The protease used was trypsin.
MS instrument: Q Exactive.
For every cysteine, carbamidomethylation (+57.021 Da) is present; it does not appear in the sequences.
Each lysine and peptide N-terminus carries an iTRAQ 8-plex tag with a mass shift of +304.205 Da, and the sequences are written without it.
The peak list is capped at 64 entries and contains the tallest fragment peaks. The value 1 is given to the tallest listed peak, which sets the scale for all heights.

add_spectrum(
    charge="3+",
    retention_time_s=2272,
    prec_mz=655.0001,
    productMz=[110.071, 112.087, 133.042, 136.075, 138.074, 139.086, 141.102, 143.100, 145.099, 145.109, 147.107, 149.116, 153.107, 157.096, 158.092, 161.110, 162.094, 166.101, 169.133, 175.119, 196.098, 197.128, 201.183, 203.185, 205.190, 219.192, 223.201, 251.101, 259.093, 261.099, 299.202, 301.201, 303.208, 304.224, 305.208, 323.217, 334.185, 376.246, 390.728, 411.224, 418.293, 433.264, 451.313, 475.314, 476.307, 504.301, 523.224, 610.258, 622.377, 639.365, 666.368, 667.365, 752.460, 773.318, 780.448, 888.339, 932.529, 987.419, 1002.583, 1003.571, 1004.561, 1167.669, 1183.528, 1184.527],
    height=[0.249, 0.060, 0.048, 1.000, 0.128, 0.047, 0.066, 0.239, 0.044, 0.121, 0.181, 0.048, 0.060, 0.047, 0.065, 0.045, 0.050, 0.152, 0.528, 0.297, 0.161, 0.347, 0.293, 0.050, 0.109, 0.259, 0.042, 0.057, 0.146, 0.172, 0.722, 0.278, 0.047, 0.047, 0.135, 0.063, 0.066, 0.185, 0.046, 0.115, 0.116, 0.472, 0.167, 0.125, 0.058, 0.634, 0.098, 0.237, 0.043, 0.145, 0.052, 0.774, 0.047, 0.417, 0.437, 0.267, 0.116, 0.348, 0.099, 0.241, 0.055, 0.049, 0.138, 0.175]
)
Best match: QAYLPVVDYSTCSR
Match probability: 99%
Chemical formula: C79[13C]7H135N22[15N]O27S | Share of listed intensity explained: 56% | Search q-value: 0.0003 | From protein: pancreatic elastase (Ela3, B2ZA46) | Position in protein: 176-189 | Observed mass: 1961.978 Da | Residues whose order the peaks leave open: P5-V6, T11-S13
Assignments: {"136.075": "Imm-Y", "667.365": "b3", "504.301": "b2", "169.133": "internal-PV-CO", "433.264": "b1", "780.448": "b4", "773.318": "y6", "987.419": "y8", "197.128": "internal-PV", "175.119": "y1", "888.339": "y7", "610.258": "y5", "1184.527": "y10 M+1", "639.365": "a3", "1183.528": "y10", "305.208": "intact tag", "523.224": "y4", "158.092": "y1-NH3", "112.087": "Imm-R-NH3", "476.307": "a2", "251.101": "internal-YS", "133.042": "Imm-C(cam)"}